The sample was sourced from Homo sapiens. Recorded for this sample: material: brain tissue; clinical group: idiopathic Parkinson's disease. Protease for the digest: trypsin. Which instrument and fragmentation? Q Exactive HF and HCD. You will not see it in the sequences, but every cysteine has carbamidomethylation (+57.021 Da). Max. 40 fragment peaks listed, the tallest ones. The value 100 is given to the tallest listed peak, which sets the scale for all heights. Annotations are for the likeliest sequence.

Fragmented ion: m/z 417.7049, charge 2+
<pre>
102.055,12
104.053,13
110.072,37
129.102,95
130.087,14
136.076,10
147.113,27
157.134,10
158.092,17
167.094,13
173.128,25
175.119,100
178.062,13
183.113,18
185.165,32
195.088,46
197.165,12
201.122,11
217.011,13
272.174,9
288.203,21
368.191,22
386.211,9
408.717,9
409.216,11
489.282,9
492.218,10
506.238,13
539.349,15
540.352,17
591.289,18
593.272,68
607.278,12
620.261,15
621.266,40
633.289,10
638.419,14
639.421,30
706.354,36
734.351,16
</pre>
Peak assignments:
129.102: y1-H2O
706.354: y6
147.113: y1
130.087: y1-NH3
104.053: M immonium
102.055: E immonium
607.278: y5
Matches: {"QVEAMEK": 0.80}
Neutral mass: 833.395 Da